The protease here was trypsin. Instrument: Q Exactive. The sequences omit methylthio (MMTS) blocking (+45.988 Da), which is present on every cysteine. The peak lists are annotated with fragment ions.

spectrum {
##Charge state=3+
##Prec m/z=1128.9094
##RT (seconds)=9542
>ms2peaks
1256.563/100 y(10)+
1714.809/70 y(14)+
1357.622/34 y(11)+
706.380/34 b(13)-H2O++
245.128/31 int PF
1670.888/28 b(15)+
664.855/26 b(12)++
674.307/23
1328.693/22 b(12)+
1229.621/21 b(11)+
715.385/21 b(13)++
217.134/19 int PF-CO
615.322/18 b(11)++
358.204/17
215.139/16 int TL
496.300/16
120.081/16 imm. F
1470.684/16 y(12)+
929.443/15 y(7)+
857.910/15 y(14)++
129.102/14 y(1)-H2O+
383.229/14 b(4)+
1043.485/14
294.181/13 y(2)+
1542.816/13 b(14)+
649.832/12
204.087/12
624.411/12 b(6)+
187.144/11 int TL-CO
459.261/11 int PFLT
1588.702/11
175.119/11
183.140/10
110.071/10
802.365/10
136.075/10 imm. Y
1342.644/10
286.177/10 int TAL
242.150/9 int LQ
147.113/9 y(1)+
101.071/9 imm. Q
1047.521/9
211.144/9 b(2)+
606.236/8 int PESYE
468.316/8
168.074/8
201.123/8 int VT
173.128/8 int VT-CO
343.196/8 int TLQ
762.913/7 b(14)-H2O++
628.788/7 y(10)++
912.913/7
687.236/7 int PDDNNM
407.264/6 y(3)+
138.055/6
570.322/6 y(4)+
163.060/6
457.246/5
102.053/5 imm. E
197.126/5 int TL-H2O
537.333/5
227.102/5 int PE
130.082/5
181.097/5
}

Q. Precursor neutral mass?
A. Computed: 3383.706 Da. Method: (m/z − 1.00728) × 3.

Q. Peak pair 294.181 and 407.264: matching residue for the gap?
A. Observed 113.083, residue mass 113.084, matched to leucine or isoleucine (L/I).

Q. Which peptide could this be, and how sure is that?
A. LPTALKPESYEVTLQPFLTPDDNNMYIFK
Probability: 99%
Other candidates: n/a

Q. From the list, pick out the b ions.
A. b2, b4, b6, b11, b12, b13, b14 and b15.

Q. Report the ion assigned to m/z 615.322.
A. At m/z 615.322 the ion is b(11)++, which denotes the first 11 residues (LPTALKPESYE), charge 2+.

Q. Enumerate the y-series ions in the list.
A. y1, y2, y3, y4, y7, y10, y11, y12 and y14.

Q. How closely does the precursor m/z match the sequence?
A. Calculation gives m/z 1128.9073, hence an error of +1.9 ppm.